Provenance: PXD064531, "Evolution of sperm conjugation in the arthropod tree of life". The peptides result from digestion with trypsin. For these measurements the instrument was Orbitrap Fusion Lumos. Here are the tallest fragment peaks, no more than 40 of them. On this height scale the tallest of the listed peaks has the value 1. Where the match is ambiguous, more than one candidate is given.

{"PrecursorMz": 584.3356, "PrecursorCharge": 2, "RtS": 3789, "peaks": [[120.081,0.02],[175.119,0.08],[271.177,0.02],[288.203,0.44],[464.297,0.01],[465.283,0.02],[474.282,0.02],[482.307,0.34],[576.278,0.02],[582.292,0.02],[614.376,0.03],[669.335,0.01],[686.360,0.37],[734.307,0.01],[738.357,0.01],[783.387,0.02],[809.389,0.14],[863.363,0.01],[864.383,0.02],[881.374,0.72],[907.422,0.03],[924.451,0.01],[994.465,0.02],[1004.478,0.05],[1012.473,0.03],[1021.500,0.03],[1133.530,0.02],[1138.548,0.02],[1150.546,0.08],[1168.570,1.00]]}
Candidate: FGIRPDPPLR (confidence 90%)
Elemental formula: C54H86N16O13; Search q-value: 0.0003; Source protein: Outer dense fiber protein 3 (g.15499, A0A1B6GHM7); Protein positions: 3-12; Specificity: one end was not made by the enzyme; Residues whose order the peaks leave open: F1-R4, P5-D6
Annotated peaks: y1 (175.119); y2 (288.203); y4 (482.307); b4 (474.282); b6 (686.360); y2-NH3 (271.177); y4-H2O (464.297); y4-NH3 (465.283); b6-NH3 (669.335); imm F (120.081)